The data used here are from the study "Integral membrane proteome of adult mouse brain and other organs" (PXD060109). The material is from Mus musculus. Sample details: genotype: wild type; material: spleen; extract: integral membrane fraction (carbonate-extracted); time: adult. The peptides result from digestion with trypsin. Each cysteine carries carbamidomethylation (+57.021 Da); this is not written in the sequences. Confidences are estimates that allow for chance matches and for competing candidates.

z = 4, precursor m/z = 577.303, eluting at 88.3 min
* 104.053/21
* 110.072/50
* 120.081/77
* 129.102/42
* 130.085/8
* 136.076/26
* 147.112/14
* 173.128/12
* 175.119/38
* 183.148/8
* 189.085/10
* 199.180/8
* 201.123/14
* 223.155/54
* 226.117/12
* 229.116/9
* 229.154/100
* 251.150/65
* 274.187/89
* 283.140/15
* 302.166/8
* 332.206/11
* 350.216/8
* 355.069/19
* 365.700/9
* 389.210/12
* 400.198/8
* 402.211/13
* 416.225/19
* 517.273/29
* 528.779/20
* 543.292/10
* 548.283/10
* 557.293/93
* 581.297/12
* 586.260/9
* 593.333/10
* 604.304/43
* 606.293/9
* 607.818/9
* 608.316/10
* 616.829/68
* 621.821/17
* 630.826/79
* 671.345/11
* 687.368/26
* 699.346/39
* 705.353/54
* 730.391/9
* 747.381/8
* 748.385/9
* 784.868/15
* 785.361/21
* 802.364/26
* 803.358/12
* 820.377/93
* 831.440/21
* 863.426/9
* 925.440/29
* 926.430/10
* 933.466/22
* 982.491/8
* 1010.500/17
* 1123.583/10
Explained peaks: 175.119 (y1 +R), 274.187 (y2 +V), 389.210 (y3 +D), 517.273 (y4 +Q), 604.304 (y5 +S), 705.353 (y6 +T), 820.377 (y7 +D), 933.466 (y8 +I), 251.150 (b2 +HI), 350.216 (b3 +V), 593.333 (b6 +ATA), 730.391 (b7 +H), 365.700 (b7++), 831.440 (b8 +T), 416.225 (b8++), 528.779 (b10++ +PQ), 557.293 (b11++ +G), 630.826 (b12++ +F), 687.368 (b13++ +L), 802.364 (y7-H2O), 803.358 (y7-NH3), 616.829 (y11-H2O++), 332.206 (b3-H2O), 548.283 (b11-H2O++), 621.821 (b12-H2O++), 223.155 (a2), 189.085 (internal TS), 201.123 (internal ID-CO), 226.117 (internal PQ), 229.116 (internal ID), 283.140 (internal PQG), 543.292 (internal PQGFL), 110.072 (H immonium), 120.081 (F immonium)
First choice: HIVATAHTPQGFLIDTSQDVR
Reliability: confident, 99%
Modified residues: none; Bond coverage: 16 of 20; Source protein: Transmembrane emp24 domain-containing protein 6 (Tmed6, Q9CQG0); Protein positions: 83-103; Taxon: Mus musculus; Observed mass: 2305.183 Da; Residues whose order the peaks leave open: H1-I2, A4-A6, P9-Q10